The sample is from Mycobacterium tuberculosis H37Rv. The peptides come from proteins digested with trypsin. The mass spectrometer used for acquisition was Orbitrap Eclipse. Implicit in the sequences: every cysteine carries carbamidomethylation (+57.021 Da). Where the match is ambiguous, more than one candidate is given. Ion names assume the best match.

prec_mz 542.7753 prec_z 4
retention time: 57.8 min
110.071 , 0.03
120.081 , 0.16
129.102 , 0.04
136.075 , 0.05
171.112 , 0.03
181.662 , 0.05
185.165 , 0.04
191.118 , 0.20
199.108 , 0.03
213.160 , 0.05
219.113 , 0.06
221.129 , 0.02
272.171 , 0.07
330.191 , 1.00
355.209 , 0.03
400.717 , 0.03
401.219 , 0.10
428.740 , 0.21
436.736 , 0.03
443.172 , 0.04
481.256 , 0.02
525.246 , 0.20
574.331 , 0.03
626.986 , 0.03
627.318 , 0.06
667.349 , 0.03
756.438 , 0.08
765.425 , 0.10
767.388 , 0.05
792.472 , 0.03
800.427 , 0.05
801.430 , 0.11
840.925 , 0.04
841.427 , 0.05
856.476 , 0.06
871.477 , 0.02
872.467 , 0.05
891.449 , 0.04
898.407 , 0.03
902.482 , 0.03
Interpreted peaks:
355.21: y3
765.43: y7
902.48: y8
667.35: y12(2+)
767.39: y14(2+)
840.93: y15(2+)
891.45: y16(2+)
626.99: y17(3+)
219.11: b2
129.10: y1-H2O
191.12: a2
110.07: immonium H
120.08: immonium F
841.43: y15(2+) iso1
Proposed sequence: AFAPTFAESSEKHPDVVHAK
Confidence: 0.90
Modified residues: none
Molecular formula: C98H146N26O30
Theoretical neutral mass: 2167.0698 Da
Precursor mass error: +1.0 ppm
Matched intensity: 26%
Backbone bonds with an ion: 9 of 19
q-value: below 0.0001
Protein: Thioredoxin (trxB1, L7N664)
Protein's organism: Mycobacterium tuberculosis
Residues the ladder does not order: A1-F2, A7-E8, S9-K12, P14-V17, H18-K20